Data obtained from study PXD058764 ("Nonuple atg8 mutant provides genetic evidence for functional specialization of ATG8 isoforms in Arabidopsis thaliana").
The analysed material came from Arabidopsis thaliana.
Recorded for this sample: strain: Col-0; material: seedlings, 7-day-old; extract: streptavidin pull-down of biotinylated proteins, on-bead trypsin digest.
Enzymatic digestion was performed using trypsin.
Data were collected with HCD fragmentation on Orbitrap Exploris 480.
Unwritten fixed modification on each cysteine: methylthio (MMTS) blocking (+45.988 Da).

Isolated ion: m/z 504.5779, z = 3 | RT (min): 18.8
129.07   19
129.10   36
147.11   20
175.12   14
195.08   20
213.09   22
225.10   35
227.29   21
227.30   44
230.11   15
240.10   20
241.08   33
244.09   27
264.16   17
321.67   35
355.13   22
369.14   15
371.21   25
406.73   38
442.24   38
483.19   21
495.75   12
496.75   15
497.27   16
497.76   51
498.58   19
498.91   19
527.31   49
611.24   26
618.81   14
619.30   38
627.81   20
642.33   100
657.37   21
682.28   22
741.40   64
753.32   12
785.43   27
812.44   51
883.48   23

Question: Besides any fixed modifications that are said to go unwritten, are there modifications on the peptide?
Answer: No reportable modification.

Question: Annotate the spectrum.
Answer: 147.11 [y1 +K], 527.31 [y4 +SHR], 264.16 [y4^2], 642.33 [y5 +D], 321.67 [y5^2], 741.40 [y6 +V], 371.21 [y6^2], 812.44 [y7 +A], 406.73 [y7^2], 883.48 [y8 +A], 442.24 [y8^2], 627.81 [y11^2 +QDQ], 129.10 [y1-H2O], 497.27 [y9-H2O^2], 497.76 [y9-NH3^2], 618.81 [y11-H2O^2], 619.30 [y11-NH3^2], 240.10 [b2-H2O], 241.08 [b2-NH3], 369.14 [b3-NH3], 483.19 [b4-H2O], 611.24 [b5-H2O], 682.28 [b6-H2O], 753.32 [b7-H2O], 230.11 [a2], 498.58 [parent-H2O^3], 498.91 [parent-NH3^3], 225.10 [SH internal], 244.09 [QD internal]

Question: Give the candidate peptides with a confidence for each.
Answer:
1) QEQDQAAVDSHRK	very strong

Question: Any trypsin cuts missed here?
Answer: Missed after R12; count 1.

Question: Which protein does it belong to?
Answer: 3-ketoacyl-CoA thiolase 2, peroxisomal (PED1, Q56WD9), residues 212 to 224.

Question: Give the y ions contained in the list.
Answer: y1, y4, y5, y6, y7, y8 and y11.